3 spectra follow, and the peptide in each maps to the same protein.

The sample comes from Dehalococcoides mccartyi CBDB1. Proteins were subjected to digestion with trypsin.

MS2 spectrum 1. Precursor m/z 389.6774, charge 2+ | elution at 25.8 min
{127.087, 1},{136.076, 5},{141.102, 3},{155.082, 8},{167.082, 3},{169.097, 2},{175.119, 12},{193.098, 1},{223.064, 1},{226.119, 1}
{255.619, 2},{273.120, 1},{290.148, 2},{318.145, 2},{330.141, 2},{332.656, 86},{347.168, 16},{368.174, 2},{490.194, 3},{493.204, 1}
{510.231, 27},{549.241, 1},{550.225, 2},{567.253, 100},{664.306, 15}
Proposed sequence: [Carbamyl]-APGYGDR [0.90]
Assignments:
{127.087, 1} "PG-CO internal",{136.076, 5} "imm. Y",{141.102, 3} "n/a",{155.082, 8} "PG internal",{167.082, 3} "n/a",{169.097, 2} "n/a",{175.119, 12} "y1",{193.098, 1} "n/a",{223.064, 1} "n/a",{226.119, 1} "n/a"
{255.619, 2} "y4^2+",{273.120, 1} "y2-NH3",{290.148, 2} "y2",{318.145, 2} "PGY internal",{330.141, 2} "y3-NH3",{332.656, 86} "y6^2+",{347.168, 16} "y3",{368.174, 2} "n/a",{490.194, 3} "PGYGD internal",{493.204, 1} "y4-NH3"
{510.231, 27} "y4",{549.241, 1} "y5-H2O",{550.225, 2} "y5-NH3",{567.253, 100} "y5",{664.306, 15} "y6"

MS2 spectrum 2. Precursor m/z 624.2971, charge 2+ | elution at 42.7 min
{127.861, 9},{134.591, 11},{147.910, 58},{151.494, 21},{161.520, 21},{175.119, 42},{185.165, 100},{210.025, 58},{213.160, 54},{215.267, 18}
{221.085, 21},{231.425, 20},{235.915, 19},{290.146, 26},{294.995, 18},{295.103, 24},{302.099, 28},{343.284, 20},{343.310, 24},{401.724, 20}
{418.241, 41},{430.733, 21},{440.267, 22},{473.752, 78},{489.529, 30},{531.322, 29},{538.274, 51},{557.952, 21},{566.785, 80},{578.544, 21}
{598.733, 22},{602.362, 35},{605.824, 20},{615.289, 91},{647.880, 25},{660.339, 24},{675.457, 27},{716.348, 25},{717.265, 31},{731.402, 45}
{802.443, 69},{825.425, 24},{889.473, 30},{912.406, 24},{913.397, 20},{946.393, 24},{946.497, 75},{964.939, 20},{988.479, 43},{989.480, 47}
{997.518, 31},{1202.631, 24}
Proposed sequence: DGEGSAEAIKDR [0.99]
Assignments:
{127.861, 9} "n/a",{134.591, 11} "n/a",{147.910, 58} "n/a",{151.494, 21} "n/a",{161.520, 21} "n/a",{175.119, 42} "y1",{185.165, 100} "n/a",{210.025, 58} "n/a",{213.160, 54} "n/a",{215.267, 18} "n/a"
{221.085, 21} "n/a",{231.425, 20} "n/a",{235.915, 19} "n/a",{290.146, 26} "y2",{294.995, 18} "n/a",{295.103, 24} "n/a",{302.099, 28} "b3",{343.284, 20} "n/a",{343.310, 24} "n/a",{401.724, 20} "y7^2+"
{418.241, 41} "y3",{430.733, 21} "n/a",{440.267, 22} "n/a",{473.752, 78} "y9^2+",{489.529, 30} "n/a",{531.322, 29} "y4",{538.274, 51} "y10^2+",{557.952, 21} "n/a",{566.785, 80} "y11^2+",{578.544, 21} "n/a"
{598.733, 22} "n/a",{602.362, 35} "y5",{605.824, 20} "n/a",{615.289, 91} "parent-H2O^2+",{647.880, 25} "n/a",{660.339, 24} "n/a",{675.457, 27} "n/a",{716.348, 25} "n/a",{717.265, 31} "b8",{731.402, 45} "y6"
{802.443, 69} "y7",{825.425, 24} "n/a",{889.473, 30} "y8",{912.406, 24} "n/a",{913.397, 20} "n/a",{946.393, 24} "n/a",{946.497, 75} "y9",{964.939, 20} "n/a",{988.479, 43} "n/a",{989.480, 47} "n/a"
{997.518, 31} "n/a",{1202.631, 24} "n/a"

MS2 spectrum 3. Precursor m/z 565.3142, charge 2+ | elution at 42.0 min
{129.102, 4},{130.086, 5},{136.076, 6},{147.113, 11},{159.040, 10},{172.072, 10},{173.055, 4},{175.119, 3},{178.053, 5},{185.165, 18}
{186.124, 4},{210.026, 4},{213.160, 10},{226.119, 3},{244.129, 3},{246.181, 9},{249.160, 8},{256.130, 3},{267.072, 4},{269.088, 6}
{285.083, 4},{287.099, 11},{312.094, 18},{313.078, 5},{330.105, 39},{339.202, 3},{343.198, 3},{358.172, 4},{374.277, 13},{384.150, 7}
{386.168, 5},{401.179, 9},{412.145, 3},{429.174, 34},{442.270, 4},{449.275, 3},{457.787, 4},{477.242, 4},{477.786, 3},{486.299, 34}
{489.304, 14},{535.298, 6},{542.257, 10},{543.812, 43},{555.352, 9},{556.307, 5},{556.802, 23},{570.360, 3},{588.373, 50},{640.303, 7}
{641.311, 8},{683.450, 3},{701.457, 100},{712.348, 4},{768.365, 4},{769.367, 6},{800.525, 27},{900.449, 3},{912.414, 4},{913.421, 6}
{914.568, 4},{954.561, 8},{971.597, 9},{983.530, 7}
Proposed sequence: [Carbamyl]-DGNVIVDKVK [0.85]
Assignments:
{129.102, 4} "y1-H2O",{130.086, 5} "y1-NH3",{136.076, 6} "n/a",{147.113, 11} "y1",{159.040, 10} "b1",{172.072, 10} "GN internal",{173.055, 4} "n/a",{175.119, 3} "n/a",{178.053, 5} "n/a",{185.165, 18} "VI-CO internal"
{186.124, 4} "n/a",{210.026, 4} "n/a",{213.160, 10} "VI internal",{226.119, 3} "n/a",{244.129, 3} "DK internal",{246.181, 9} "y2",{249.160, 8} "n/a",{256.130, 3} "n/a",{267.072, 4} "n/a",{269.088, 6} "n/a"
{285.083, 4} "n/a",{287.099, 11} "n/a",{312.094, 18} "b3-H2O",{313.078, 5} "b3-NH3",{330.105, 39} "b3",{339.202, 3} "n/a",{343.198, 3} "VDK internal",{358.172, 4} "n/a",{374.277, 13} "y3",{384.150, 7} "n/a"
{386.168, 5} "n/a",{401.179, 9} "a4",{412.145, 3} "b4-NH3",{429.174, 34} "b4",{442.270, 4} "VDKV internal",{449.275, 3} "y8-NH3^2+",{457.787, 4} "y8^2+",{477.242, 4} "n/a",{477.786, 3} "y9-NH3^2+",{486.299, 34} "y9^2+"
{489.304, 14} "y4",{535.298, 6} "n/a",{542.257, 10} "b5",{543.812, 43} "n/a",{555.352, 9} "n/a",{556.307, 5} "parent-H2O^2+",{556.802, 23} "parent-NH3^2+",{570.360, 3} "y5-H2O",{588.373, 50} "y5",{640.303, 7} "n/a"
{641.311, 8} "n/a",{683.450, 3} "y6-H2O",{701.457, 100} "y6",{712.348, 4} "n/a",{768.365, 4} "n/a",{769.367, 6} "n/a",{800.525, 27} "y7",{900.449, 3} "n/a",{912.414, 4} "n/a",{913.421, 6} "n/a"
{914.568, 4} "y8",{954.561, 8} "y9-NH3",{971.597, 9} "y9",{983.530, 7} "n/a"

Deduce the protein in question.
Chaperonin GroEL (groEL, Q3ZYW8).

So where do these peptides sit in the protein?
APGYGDR (276-282), DGEGSAEAIKDR (332-343), DGNVIVDKVK (458-467).

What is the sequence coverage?
They cover 5% of the protein, 29 of its 537 residues.